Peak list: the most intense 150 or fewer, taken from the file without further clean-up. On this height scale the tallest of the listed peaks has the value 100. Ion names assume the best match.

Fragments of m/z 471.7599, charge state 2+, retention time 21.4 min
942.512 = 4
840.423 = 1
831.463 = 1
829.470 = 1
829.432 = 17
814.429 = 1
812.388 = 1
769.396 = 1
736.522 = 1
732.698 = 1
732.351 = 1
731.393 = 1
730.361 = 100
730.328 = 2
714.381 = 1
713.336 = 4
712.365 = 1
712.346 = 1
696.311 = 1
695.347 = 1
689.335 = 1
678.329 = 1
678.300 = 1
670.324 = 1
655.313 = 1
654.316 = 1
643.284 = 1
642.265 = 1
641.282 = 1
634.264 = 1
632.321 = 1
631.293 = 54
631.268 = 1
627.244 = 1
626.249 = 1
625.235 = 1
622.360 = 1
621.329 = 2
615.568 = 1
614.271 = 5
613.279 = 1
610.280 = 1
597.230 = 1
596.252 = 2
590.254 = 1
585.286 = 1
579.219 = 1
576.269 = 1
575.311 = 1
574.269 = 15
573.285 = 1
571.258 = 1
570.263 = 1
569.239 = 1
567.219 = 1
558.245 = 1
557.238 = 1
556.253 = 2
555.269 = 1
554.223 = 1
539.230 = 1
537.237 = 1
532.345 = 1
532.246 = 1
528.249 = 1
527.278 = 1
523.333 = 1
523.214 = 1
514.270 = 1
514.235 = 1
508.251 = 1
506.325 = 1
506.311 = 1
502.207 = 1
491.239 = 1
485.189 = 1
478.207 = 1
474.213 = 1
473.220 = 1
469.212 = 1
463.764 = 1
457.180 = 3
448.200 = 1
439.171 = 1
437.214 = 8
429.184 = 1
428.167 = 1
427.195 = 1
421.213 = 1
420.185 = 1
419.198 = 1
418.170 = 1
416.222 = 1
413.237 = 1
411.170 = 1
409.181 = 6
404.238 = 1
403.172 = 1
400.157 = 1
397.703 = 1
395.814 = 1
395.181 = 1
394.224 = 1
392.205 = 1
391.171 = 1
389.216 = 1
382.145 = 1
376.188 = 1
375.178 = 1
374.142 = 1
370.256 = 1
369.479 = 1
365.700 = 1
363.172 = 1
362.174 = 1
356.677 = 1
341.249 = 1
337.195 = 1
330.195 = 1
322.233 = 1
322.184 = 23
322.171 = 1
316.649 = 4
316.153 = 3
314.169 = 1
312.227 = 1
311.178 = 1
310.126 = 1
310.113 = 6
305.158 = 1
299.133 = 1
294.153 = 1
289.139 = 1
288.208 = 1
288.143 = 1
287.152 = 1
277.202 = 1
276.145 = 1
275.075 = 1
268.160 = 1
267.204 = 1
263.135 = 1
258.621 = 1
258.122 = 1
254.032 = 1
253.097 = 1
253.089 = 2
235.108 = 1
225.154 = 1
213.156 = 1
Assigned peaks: 322.184 -> y2 +FR, 437.214 -> y3 +D, 574.269 -> y4 +H, 631.293 -> y5 +G, 316.153 -> y5^2, 730.361 -> y6 +V, 829.432 -> y7 +V, 213.156 -> b2 +IV, 312.227 -> b3 +V, 506.311 -> b5 +GH, 621.329 -> b6 +D, 305.158 -> y2-NH3, 419.198 -> y3-H2O, 420.185 -> y3-NH3, 556.253 -> y4-H2O, 557.238 -> y4-NH3, 613.279 -> y5-H2O, 614.271 -> y5-NH3, 712.346 -> y6-H2O, 713.336 -> y6-NH3, 356.677 -> y6-H2O^2, 812.388 -> y7-NH3, 942.512 -> p, 294.153 -> internal VGH, 310.113 -> internal GHD, 400.157 -> internal HDF, 409.181 -> internal VGHD, 457.180 -> internal GHDF
Interpretation: IVVGHDFR
Estimated confidence: 99%
Mods: none
Elemental formula: C43H67N13O11
Monoisotopic mass: 941.5083 Da
Precursor error: -3.2 ppm
Residues the ladder does not order: F7-R8

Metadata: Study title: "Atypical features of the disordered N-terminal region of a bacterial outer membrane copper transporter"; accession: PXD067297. Source species: Caulobacter vibrioides NA1000. Recorded for this sample: strain: NA1000; medium: PYE. For digestion, trypsin was used. The instrument in this experiment was timsTOF Pro.